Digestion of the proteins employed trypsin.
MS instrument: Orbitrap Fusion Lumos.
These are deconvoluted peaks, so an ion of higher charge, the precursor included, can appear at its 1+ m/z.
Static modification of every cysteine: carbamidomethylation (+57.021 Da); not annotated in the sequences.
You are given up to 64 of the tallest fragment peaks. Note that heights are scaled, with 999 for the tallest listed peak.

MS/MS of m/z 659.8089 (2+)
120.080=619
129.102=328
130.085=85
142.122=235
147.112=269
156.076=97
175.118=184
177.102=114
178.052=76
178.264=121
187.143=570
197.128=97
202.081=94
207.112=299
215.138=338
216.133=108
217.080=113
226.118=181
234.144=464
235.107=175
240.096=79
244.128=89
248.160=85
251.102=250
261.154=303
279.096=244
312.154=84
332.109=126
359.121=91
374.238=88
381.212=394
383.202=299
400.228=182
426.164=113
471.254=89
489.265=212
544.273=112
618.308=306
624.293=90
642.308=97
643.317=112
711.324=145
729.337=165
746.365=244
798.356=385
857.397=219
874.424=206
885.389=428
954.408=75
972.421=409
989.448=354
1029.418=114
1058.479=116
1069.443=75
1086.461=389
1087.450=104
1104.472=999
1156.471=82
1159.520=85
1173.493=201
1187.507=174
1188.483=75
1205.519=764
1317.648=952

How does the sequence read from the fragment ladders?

Precursor m/z = 659.8089, charge = 2+, neutral mass = 1317.603 Da.

y series, reading in from the C-terminus, initial value water plus a proton (19.018):
y1 147.112: +128.094 = K
y2 261.154: +114.042 = N
y3 374.238: +113.084 = L/I
y4 489.265: +115.027 = maybe D
y5 618.308: +129.043 = E
y6 746.365: +128.057 = Q
y7 874.424: +128.059 = Q
y8 989.448: +115.024 = D
y9 1104.472: +115.024 = D
y10 1205.519: +101.047 = T
The whole peptide (MH+) lies 113.09 above the last y ion, matching L/I

So far the sequence reads LTDDQQE[115.027 Da]LNK, with masses in place of the unread parts. Read L as L or I.

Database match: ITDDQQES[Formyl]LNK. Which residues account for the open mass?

Gap 115.027 -> S[Formyl] (115.027)
Calculated mass 1317.605 Da; observed 1317.603 Da.

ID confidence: high
Assigned peaks:
ion	m/z
y9	1104.472
y10	1205.519
a2	187.143
y8-NH3	972.421
y9-H2O	1086.461
y8	989.448
b2	215.138
y1-H2O	129.102
y5	618.308
y2	261.154
y1	147.112
y6	746.365
y7-NH3	857.397
y4	489.265
y7	874.424
y10-H2O	1187.507
y6-NH3	729.337
TDD internal	332.109
TD internal	217.080
y9-NH3	1087.450
b2-H2O	197.128
DDQ internal	359.121
y2-NH3	244.128
y4-H2O	471.254
y3	374.238
y1-NH3	130.085
b3-H2O	312.154